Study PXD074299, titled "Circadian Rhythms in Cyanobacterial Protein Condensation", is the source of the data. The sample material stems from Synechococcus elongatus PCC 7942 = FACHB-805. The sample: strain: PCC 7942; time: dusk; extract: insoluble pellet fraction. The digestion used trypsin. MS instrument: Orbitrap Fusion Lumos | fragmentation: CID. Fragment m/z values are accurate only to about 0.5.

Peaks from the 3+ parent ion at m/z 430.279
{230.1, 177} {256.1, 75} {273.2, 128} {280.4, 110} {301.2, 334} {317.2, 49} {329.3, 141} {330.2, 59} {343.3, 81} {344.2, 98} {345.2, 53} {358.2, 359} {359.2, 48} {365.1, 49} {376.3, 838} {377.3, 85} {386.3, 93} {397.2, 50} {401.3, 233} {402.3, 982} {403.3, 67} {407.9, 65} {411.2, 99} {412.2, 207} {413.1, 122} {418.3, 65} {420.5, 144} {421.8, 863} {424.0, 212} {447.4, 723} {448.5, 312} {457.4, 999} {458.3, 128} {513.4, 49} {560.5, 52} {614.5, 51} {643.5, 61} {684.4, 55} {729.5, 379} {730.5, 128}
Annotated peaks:
329.3  y4-H2O^2
343.3  b1
358.2  y1-H2O
376.3  y1
377.3  y1+i
421.8  b6^2
447.4  y2
457.4  b7^2
513.4  b3
560.5  y3
614.5  b4
729.5  b5
730.5  b5+i
Rank 1: [TMT6plex]-LGLTDLAK[TMT6plex] (firm, 99%)
Modified residues: a TMT 6/10/11-plex tag on the N-terminus and a TMT 6/10/11-plex tag on K8
Theoretical neutral mass: 1287.8168 Da
Share of listed intensity explained: 54%
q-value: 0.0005
Protein: Rubrerythrin (Synpcc7942_1649, Q31MP0)
Location: 36-43
Protein's organism: Synechococcus elongatus
Stretches of unproven order: G2-L3